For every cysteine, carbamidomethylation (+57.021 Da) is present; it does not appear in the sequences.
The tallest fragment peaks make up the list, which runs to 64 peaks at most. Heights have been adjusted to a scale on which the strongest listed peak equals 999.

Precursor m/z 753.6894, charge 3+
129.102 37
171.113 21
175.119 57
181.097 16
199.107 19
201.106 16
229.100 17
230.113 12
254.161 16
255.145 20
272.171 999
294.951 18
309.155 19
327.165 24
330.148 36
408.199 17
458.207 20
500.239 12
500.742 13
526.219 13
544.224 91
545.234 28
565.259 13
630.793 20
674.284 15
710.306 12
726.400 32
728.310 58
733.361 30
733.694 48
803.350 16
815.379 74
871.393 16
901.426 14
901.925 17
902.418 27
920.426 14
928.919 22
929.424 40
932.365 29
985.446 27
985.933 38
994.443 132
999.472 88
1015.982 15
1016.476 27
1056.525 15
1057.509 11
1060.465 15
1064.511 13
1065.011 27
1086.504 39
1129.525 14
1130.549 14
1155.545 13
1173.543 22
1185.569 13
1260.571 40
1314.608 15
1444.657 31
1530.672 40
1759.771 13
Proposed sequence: MPTQSEEEKLSPSPTTEDPR
Confidence: high, 99%
Mods: none | Bonds covered: 14 of 19 | Neutral mass: 2258.046 Da
Peak identities: {"y2": 272.171, "b18(2+)": 994.443, "internal PTTED": 544.224, "y9": 999.472, "y7": 815.379, "y1": 175.119, "b11": 1260.571, "y10": 1086.504, "b18-NH3(2+)": 985.933, "b3": 330.148, "b13": 1444.657, "b8": 932.365, "b5": 545.234, "y8": 902.418, "b18-H2O(2+)": 985.446, "y18(2+) 13C": 1016.476, "y19(2+) 13C": 1065.011, "internal PTQ": 327.165, "b10": 1173.543, "internal PT-CO": 171.113, "y2-NH3": 255.145, "b11(2+)": 630.793, "b4": 458.207, "internal PT": 199.107, "internal PTQ-H2O": 309.155, "y16(2+) 13C": 901.925, "b2": 229.100, "y7(2+)": 408.199, "y2-H2O": 254.161, "a2": 201.106, "internal PT-H2O": 181.097, "y18(2+)": 1015.982, "b9": 1060.465, "b6": 674.284, "y16(2+)": 901.426, "b10-H2O": 1155.545, "y19(2+)": 1064.511, "y9(2+) 13C": 500.742, "y9(2+)": 500.239, "internal TQ": 230.113}

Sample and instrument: Origin (species): Homo sapiens. The peptides result from digestion with trypsin. Which fragmentation method? HCD.